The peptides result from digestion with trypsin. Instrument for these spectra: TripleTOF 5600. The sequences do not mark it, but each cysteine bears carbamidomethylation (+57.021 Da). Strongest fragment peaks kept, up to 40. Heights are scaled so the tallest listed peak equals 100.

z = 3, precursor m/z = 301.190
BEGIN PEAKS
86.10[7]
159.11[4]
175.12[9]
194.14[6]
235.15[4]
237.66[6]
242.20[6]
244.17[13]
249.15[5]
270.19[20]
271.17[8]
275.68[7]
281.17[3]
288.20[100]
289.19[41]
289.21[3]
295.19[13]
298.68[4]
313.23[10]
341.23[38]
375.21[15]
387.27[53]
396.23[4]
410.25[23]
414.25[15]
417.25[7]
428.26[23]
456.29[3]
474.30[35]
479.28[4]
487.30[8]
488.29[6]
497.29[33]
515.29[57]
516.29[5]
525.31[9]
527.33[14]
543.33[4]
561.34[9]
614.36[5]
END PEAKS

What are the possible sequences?
1. RLASSVLR (prob. 99%)

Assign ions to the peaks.
| m/z | ion |
|---|---|
| 175.12 | y1 |
| 288.20 | y2 |
| 387.27 | y3 |
| 194.14 | y3^2 |
| 474.30 | y4 |
| 237.66 | y4^2 |
| 561.34 | y5 |
| 281.17 | y5^2 |
| 270.19 | b2 |
| 341.23 | b3 |
| 428.26 | b4 |
| 515.29 | b5 |
| 614.36 | b6 |
| 271.17 | y2-NH3 |
| 456.29 | y4-H2O |
| 543.33 | y5-H2O |
| 410.25 | b4-H2O |
| 497.29 | b5-H2O |
| 249.15 | b5-H2O^2 |
| 298.68 | b6-H2O^2 |
| 242.20 | a2 |
| 313.23 | a3 |
| 487.30 | a5 |
| 295.19 | prec-H2O^3 |
| 86.10 | immonium L/I |

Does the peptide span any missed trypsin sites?
n = 1; after R1.